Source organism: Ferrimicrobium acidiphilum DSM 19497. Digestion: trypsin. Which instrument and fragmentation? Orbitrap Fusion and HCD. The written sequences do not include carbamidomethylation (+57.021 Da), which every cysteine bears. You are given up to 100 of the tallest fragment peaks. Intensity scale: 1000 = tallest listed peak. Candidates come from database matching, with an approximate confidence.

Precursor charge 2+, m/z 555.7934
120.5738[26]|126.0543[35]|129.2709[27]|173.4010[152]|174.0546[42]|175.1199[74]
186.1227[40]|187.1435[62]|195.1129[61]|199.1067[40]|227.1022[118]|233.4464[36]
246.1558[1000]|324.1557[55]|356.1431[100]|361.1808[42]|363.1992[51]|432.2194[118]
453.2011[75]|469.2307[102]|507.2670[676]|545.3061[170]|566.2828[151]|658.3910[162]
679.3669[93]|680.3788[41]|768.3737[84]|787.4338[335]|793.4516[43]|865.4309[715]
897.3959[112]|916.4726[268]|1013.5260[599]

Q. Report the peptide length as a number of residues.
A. It has 10 residues.

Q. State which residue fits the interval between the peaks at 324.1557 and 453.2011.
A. A difference of 129.0454 is observed; it matches glutamate (E), residue mass 129.0426.

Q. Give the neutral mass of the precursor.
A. First m/z − 1.00728, then × 2: 1109.572 Da.

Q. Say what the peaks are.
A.
m/z 175.1199: y1
m/z 246.1558: y2
m/z 361.1808: y3
m/z 432.2194: y4
m/z 545.3061: y5
m/z 658.3910: y6
m/z 787.4338: y7
m/z 916.4726: y8
m/z 1013.5260: y9
m/z 507.2670: y9 2+
m/z 195.1129: b2
m/z 324.1557: b3
m/z 453.2011: b4
m/z 566.2828: b5
m/z 679.3669: b6
m/z 865.4309: b8
m/z 199.1067: internal PE-CO
m/z 227.1022: internal PE
m/z 356.1431: internal PEE
m/z 469.2307: internal PEEL

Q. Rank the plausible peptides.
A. {"PPEELIADAR": "firm, 99%"}